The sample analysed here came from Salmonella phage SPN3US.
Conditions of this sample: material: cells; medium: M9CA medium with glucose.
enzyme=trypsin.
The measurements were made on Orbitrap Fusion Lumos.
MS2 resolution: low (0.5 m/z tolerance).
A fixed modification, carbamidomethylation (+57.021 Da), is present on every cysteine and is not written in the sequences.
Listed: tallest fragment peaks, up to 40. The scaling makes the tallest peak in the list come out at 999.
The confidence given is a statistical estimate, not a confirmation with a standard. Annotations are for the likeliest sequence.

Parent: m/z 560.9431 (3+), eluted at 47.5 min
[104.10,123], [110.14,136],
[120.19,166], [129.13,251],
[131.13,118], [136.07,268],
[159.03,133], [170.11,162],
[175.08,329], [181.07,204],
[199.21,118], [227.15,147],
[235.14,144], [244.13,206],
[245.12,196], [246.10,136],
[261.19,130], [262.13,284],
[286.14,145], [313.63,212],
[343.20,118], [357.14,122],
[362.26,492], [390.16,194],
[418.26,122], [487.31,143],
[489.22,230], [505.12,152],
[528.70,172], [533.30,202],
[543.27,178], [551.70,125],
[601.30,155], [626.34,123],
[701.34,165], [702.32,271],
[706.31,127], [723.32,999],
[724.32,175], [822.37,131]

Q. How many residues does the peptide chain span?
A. Peptide length = 16 residues.

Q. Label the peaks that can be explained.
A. 110.14: H immonium | 175.08: y1+ | 181.07: y3++ | 244.13: b2-H2O+ | 262.13: b2+ | 286.14: y2-H2O+ | 313.63: y6++ | 362.26: y7++ or a3+ | 390.16: b3+ | 418.26: y4+ | 489.22: y5+ | 528.70: b10++ | 533.30: y11++ | 626.34: y6+ | 706.31: y7-NH3+ | 723.32: y7+ | 724.32: y7+ iso1 | 822.37: y8+

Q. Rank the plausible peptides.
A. NM[Oxidation]QLLGDAVPHAGGER (near certain)

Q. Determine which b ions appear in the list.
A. b2, b3 and b10.

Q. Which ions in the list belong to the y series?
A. y1, y3, y4, y5, y6, y7, y8 and y11.